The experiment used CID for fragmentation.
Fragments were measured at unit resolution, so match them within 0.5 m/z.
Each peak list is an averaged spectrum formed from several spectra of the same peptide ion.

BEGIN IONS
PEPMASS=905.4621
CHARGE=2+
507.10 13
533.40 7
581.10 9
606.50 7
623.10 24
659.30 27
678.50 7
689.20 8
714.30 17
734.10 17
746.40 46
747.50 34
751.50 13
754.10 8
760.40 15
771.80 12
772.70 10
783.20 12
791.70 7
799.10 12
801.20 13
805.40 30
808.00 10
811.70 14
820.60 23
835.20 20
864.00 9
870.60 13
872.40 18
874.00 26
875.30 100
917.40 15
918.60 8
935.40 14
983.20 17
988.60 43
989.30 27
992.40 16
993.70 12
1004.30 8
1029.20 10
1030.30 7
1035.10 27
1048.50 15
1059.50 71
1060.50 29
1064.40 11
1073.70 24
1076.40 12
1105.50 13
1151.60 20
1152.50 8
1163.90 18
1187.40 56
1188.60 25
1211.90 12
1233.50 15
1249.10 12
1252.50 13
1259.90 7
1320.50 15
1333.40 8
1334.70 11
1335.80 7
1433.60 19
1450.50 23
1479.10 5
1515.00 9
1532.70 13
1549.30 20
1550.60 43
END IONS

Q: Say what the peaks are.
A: 659.30 -> y5+; 746.40 -> y6+ +S; 875.30 -> y7+ +E; 988.60 -> y8+ +L; 1059.50 -> y9+ +A; 1187.40 -> y10+ +Q; 1334.70 -> y11+ +F; 623.10 -> b5+; 935.40 -> b8+ +QAL; 1064.40 -> b9+ +E; 1151.60 -> b10+ +S; 1450.50 -> b12+ +WL; 734.10 -> b6-NH3+; 917.40 -> b8-H2O+; 1320.50 -> b11-NH3+; 1433.60 -> b12-NH3+; 1532.70 -> b13-NH3+; 918.60 -> b8-H2O+ M+1; 1060.50 -> y9+ M+1; 1152.50 -> b10+ M+1; 1188.60 -> y10+ M+1; 1335.80 -> y11+ M+1

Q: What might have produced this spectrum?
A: FVDNFQALESWLVNK, 99%